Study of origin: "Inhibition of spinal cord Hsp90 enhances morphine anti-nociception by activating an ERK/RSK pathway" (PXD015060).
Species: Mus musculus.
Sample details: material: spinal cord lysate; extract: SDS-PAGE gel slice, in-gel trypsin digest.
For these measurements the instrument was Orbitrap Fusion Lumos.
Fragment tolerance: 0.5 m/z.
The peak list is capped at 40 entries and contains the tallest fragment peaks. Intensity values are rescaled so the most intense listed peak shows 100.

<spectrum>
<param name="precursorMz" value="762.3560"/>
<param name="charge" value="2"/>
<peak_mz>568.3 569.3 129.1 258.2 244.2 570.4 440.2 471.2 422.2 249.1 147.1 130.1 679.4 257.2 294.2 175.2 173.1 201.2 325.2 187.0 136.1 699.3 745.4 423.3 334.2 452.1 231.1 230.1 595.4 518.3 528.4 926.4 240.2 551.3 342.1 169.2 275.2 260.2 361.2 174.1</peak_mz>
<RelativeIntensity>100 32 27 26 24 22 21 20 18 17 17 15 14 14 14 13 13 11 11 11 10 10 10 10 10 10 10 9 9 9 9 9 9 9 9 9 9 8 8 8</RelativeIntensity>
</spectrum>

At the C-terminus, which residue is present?
It is lysine (K).

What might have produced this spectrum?
GEM(ox)TYTQEPPVQK (0.99)

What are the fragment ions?
147.1 -> y1, 275.2 -> y2, 471.2 -> y4, 568.3 -> y5, 926.4 -> y8, 187.0 -> b2, 334.2 -> b3, 699.3 -> b6, 129.1 -> y1-H2O, 257.2 -> y2-H2O, 551.3 -> y5-NH3, 136.1 -> imm Y, 569.3 -> y5 M+1

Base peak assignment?
The m/z 568.3 peak is y5, meaning the last 5 residues (PPVQK), charge 1+.